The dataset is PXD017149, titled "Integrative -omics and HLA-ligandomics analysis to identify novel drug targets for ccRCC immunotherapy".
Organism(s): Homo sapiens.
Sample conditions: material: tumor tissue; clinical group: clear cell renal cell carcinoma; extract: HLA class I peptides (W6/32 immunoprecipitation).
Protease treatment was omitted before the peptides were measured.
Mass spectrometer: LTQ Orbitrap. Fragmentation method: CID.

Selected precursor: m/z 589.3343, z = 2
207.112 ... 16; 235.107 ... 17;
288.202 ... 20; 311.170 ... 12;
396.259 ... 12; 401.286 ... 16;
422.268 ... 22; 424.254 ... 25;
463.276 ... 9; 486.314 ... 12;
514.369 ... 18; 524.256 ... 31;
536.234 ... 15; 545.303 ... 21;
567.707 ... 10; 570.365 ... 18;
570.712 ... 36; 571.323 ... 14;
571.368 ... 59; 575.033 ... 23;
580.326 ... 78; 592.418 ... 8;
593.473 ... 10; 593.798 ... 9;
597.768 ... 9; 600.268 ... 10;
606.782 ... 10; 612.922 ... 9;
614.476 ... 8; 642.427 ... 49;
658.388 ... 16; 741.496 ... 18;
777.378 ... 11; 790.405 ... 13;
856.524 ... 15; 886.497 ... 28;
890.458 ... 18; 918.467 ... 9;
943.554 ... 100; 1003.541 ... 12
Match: YASDVQLILR
Confidence in the match: 99%
PTMs: none
Formula: C53H88N14O16
Theoretical neutral mass: 1176.6503 Da
Mass error: +3.2 ppm
Share of listed intensity explained: 49%
Protein match: Ras association domain-containing protein 8 (RASSF8, Q8NHQ8)
Measured neutral mass: 1176.654 Da
Order not fixed by the main ion series: Y1-A2
Peaks accounted for: {"943.55": "y8+", "580.33": "prec-H2O++", "642.43": "y5+", "288.20": "y2+", "890.46": "b8+", "741.50": "y6+", "514.37": "y4+", "235.11": "b2+", "401.29": "y3+", "207.11": "a2+", "536.23": "b5+", "856.52": "y7+", "1003.54": "b9+", "777.38": "b7+", "463.28": "y8-H2O++"}